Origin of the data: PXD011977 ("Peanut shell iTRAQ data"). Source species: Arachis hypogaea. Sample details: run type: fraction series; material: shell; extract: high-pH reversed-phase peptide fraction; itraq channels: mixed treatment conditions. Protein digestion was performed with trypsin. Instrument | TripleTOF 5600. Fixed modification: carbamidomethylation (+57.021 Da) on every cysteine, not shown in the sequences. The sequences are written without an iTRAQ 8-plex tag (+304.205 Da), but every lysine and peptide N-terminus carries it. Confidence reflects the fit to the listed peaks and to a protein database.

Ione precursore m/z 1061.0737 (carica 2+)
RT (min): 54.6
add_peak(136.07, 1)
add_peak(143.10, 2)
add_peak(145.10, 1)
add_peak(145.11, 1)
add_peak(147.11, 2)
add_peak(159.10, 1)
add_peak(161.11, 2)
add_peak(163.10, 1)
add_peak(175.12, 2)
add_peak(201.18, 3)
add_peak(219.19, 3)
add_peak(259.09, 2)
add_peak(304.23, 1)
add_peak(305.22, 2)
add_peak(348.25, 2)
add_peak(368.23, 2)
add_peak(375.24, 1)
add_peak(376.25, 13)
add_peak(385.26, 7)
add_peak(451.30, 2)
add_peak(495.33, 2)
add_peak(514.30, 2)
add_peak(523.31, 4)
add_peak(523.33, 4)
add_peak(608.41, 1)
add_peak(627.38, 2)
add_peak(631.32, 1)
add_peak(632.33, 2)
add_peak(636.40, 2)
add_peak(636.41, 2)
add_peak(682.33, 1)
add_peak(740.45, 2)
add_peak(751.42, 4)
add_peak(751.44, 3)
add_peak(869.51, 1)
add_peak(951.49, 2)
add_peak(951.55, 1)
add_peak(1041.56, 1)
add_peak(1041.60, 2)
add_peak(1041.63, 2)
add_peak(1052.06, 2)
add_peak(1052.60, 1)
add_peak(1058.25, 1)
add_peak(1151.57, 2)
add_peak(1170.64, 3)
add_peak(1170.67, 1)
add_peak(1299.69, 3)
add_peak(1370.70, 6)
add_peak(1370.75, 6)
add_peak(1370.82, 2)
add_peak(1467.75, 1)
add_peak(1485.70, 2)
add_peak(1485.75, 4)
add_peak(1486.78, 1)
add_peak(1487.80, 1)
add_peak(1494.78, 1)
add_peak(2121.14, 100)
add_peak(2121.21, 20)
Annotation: 175.12 = y(1) +R; 385.26 = y(3) +PL; 514.30 = y(4) +E; 627.38 = y(5) +L; 740.45 = y(6) +L; 869.51 = y(7) +E; 1041.60 = y(9) +AT; 1170.64 = y(10) +E; 1299.69 = y(11) +E; 1370.70 = y(12) +A; 1485.75 = y(13) +D; 376.25 = b(1) +A; 523.31 = b(2) +F; 636.40 = b(3) +I; 751.42 = b(4) +D; 1151.57 = b(8); 1494.78 = b(11) +TEL; 368.23 = y(3)-NH3; 1467.75 = y(13)-H2O; 348.25 = a(1); 495.33 = a(2); 608.41 = a(3); 1052.06 = precursor-H2O++; 2121.14 = precursor
Peptide call: AFIDAEEATELLEPLR
Certainty: almost certain, 99%
PTMs: only the fixed ones
Theoretical neutral mass: 2120.1308 Da
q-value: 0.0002
Order taken from the database: P14-L15